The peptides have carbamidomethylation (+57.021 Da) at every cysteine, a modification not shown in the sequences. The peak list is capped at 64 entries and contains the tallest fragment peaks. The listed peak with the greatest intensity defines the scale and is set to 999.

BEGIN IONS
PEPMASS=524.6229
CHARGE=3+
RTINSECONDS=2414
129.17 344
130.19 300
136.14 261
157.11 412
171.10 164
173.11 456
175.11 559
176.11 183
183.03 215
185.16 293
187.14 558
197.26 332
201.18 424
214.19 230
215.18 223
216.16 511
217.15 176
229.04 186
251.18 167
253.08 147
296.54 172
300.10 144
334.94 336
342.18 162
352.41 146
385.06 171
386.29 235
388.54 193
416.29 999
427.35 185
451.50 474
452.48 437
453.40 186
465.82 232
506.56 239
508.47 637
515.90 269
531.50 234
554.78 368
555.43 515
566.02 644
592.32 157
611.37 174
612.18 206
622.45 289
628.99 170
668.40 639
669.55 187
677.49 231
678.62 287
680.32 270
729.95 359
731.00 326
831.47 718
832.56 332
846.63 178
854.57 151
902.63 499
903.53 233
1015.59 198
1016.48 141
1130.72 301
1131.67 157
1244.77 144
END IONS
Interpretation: ISQLDLAYHDIKR
Assignment confidence: 0.99
Modifications: none
Intensity explained: 46%
Cleavages seen: 10 of 12
Protein: Pup--protein ligase (pafA, A0QZ42)
Position in protein: 350-362
Precursor neutral mass: 1570.847 Da
Assigned peaks:
m/z 416.29: y3
m/z 831.47: y6
m/z 566.02: y9^2+
m/z 668.40: y5
m/z 508.47: y8^2+
m/z 175.11: y1
m/z 902.63: y7
m/z 173.11: a2
m/z 201.18: b2
m/z 157.11: y1-H2O
m/z 729.95: y12^2+
m/z 832.56: y6 iso1
m/z 1130.72: y9
m/z 622.45: y10^2+
m/z 136.14: imm(Y)
m/z 903.53: y7 iso1
m/z 677.49: y11-H2O^2+
m/z 183.03: b2-H2O
m/z 1015.59: y8
m/z 669.55: y5 iso1
m/z 1131.67: y9 iso1
m/z 1016.48: y8 iso1

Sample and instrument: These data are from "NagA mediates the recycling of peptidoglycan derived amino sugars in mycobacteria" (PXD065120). Source species: Mycolicibacterium smegmatis. Sample details: material: whole cells; medium: Middlebrook 7H9; time: mid-exponential phase (OD600 0.8); genotype: wild type. Protease for the digest: trypsin. Instrument | Orbitrap Fusion. Fragment m/z values are accurate only to about 0.5.